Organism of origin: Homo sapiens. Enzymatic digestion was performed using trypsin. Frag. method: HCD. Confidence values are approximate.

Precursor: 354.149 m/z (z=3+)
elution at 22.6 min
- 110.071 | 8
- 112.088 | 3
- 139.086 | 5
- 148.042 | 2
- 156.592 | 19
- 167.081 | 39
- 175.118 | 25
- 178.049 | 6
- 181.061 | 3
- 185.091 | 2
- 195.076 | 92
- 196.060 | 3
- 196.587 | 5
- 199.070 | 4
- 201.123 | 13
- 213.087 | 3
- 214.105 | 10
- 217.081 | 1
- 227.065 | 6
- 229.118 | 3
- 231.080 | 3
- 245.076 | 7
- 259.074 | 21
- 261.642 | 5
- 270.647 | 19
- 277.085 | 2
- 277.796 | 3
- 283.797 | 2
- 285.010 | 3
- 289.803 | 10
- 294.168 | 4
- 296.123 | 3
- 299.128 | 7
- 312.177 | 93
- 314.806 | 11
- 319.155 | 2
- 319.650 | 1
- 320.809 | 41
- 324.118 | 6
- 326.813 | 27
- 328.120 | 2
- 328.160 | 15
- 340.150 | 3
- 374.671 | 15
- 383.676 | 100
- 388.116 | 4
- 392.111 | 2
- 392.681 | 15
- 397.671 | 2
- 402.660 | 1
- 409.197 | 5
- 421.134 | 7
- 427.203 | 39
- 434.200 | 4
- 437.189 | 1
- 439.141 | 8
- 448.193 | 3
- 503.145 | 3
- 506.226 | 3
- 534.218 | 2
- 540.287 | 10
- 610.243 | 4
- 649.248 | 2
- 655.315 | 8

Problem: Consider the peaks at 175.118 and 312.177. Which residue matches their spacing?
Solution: Observed 137.059, residue mass 137.059, matched to histidine (H).

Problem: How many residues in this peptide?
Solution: 8 residues in total.

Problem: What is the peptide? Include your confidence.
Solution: EM(ox)EDIDHR
Est. probability: 99%
Could also be: none

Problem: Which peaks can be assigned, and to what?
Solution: 383.676 (y6-H2O++), 312.177 (y2+), 427.203 (y3+), 175.118 (y1+), 259.074 (b2-H2O+), 270.647 (y4++), 156.592 (y2++), 328.160 (y5++), 392.681 (y6++), 201.123 (int DI-CO), 540.287 (y4+), 214.105 (y3++), 655.315 (y5+), 110.071 (Imm-H), 245.076 (int ED), 227.065 (int ED-H2O), 409.197 (y3-H2O+), 261.642 (y4-H2O++), 294.168 (y2-H2O+), 388.116 (b3-H2O+), 112.088 (Imm-R-NH3), 229.118 (int DI), 503.145 (b4-H2O+), 213.087 (b2-CH4SO+), 392.111 (int M(ox)ED), 277.085 (b2+), 319.155 (y5-H2O++), 217.081 (int ED-CO), 319.650 (y5-NH3++)

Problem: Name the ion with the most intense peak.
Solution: m/z 383.676 is y6-H2O++: the last 6 residues (EDIDHR), charge 2+ after loss of water.

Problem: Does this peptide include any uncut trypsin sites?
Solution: Missed cleavages: none.

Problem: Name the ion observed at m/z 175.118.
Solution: That peak, m/z 175.118, is y1+: the last residue (R), charge 1+.